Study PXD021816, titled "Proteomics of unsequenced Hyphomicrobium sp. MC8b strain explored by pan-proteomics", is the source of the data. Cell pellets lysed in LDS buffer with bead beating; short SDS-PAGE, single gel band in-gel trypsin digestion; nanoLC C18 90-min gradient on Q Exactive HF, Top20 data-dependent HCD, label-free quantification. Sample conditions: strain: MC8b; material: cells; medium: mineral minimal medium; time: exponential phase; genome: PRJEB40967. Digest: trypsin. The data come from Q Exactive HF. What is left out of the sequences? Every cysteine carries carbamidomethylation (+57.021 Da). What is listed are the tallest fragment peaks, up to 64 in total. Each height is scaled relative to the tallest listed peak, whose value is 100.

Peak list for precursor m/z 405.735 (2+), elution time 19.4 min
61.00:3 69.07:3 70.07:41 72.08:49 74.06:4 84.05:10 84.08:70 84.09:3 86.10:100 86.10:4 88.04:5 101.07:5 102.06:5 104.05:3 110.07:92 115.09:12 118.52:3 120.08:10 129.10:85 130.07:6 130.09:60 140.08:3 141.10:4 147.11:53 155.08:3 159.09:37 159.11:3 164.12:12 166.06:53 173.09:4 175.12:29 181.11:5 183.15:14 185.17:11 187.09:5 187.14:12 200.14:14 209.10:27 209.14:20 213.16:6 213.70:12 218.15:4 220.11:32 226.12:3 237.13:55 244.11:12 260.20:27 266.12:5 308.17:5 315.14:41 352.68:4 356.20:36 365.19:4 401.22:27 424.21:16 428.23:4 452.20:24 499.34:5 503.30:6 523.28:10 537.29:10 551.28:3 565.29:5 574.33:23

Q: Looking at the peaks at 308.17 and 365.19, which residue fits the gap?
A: Difference 57.02, in line with glycine (G) (residue mass 57.02).

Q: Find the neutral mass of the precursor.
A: The value is 809.455 Da, the product of (m/z − 1.00728) and 2.

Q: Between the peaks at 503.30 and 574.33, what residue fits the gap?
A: Gap 71.03: alanine (A), residue mass 71.04.

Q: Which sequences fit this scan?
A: VHAGWIK 0.99

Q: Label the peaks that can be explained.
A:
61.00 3 ?
69.07 3 ?
70.07 41 ?
72.08 49 immonium V
74.06 4 ?
84.05 10 ?
84.08 70 immonium K-NH3
84.09 3 ?
86.10 100 immonium L/I
86.10 4 ?
88.04 5 ?
101.07 5 ?
102.06 5 ?
104.05 3 ?
110.07 92 immonium H
115.09 12 ?
118.52 3 ?
120.08 10 ?
129.10 85 y_1-H2O
130.07 6 ?
130.09 60 y_1-NH3
140.08 3 ?
141.10 4 ?
147.11 53 y_1
155.08 3 ?
159.09 37 immonium W
159.11 3 ?
164.12 12 ?
166.06 53 ?
173.09 4 ?
175.12 29 ?
181.11 5 int(HA-CO)
183.15 14 ?
185.17 11 ?
187.09 5 ?
187.14 12 ?
200.14 14 ?
209.10 27 int(HA)
209.14 20 a_2
213.16 6 ?
213.70 12 ?
218.15 4 ?
220.11 32 ?
226.12 3 ?
237.13 55 b_2
244.11 12 int(GW)
260.20 27 y_2
266.12 5 int(HAG)
308.17 5 b_3
315.14 41 int(AGW)
352.68 4 ?
356.20 36 y_6++
365.19 4 b_4
401.22 27 ?
424.21 16 ?
428.23 4 ?
452.20 24 int(HAGW)
499.34 5 ?
503.30 6 y_4
523.28 10 a_5
537.29 10 ?
551.28 3 b_5
565.29 5 ?
574.33 23 y_5

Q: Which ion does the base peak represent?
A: Peak m/z 86.10 -> immonium L/I: the immonium ion of leucine or isoleucine.

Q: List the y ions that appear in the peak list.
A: y1, y2, y4, y5 and y6.

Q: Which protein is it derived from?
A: Transcription termination/antitermination protein NusA (nusA, A0A1I7NTK1, Hyphomicrobium facile), residues 519 to 525 (other genes whose proteins hold it: 1).